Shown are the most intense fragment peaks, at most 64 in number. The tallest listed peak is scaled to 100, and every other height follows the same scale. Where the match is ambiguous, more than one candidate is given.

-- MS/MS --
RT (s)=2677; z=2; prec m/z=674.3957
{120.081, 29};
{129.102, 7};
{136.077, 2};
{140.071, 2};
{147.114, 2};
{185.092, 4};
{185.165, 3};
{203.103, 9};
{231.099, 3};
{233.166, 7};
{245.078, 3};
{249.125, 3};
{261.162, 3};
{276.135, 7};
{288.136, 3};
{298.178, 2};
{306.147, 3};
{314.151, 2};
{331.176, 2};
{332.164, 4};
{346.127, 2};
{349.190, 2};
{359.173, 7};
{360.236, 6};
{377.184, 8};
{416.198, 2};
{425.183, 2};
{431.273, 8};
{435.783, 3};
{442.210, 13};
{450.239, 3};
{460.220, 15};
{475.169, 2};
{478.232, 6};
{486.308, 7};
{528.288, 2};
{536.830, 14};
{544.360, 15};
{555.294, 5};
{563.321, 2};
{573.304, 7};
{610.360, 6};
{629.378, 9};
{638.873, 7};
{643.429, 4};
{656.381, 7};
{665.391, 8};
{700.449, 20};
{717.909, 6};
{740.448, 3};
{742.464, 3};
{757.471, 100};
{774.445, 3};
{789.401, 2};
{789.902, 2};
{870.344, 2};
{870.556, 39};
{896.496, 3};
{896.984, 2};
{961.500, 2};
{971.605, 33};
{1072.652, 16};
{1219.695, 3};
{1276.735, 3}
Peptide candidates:
  AGFTTIGGVLAGRK [0.99]
Modifications: none
Chemical formula: C60H102N18O17
Monoisotopic mass: 1346.7670 Da
Mass error: +7.3 ppm
Explained intensity: 79%
Bond coverage: 12 of 13
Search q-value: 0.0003
Source protein: Ferredoxin oxidoreductase (GFC01_08280, A0A6N7IS17)
Observed mass: 1346.777 Da
Fragment assignments:
m/z 120.081: imm F
m/z 129.102: y1-H2O
m/z 147.114: y1
m/z 185.092: internal TT-H2O
m/z 203.103: internal TT
m/z 249.125: internal FT
m/z 276.135: b3
m/z 288.136: internal GFT-H2O
m/z 306.147: internal GFT
m/z 349.190: a4
m/z 359.173: b4-H2O
m/z 360.236: y3
m/z 377.184: b4
m/z 431.273: y4
m/z 435.783: y9++
m/z 450.239: a5
m/z 460.220: b5-H2O
m/z 478.232: b5
m/z 486.308: y10++
m/z 536.830: y11++
m/z 544.360: y5
m/z 573.304: b6-H2O
m/z 610.360: y12++
m/z 638.873: y13++
m/z 643.429: y6
m/z 665.391: parent-H2O++
m/z 700.449: y7
m/z 740.448: y8-NH3
m/z 757.471: y8
m/z 870.556: y9
m/z 971.605: y10
m/z 1072.652: y11
m/z 1276.735: y13

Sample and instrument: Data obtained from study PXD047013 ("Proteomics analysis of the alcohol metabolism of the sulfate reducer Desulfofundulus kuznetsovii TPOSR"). The sample was prepared from Desulfofundulus sp. TPOSR. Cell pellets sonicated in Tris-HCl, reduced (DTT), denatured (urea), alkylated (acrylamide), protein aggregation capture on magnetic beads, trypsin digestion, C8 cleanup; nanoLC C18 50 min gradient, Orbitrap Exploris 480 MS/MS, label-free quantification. Sample conditions: strain: TPOSR (DSM 110707); genome: GCF_011393055.1; material: cells; treatment: lactate (20 mM) as electron donor; time: mid-exponential phase. The proteins had been digested by trypsin. Mass spectrometer Orbitrap Exploris 480, fragmentation HCD.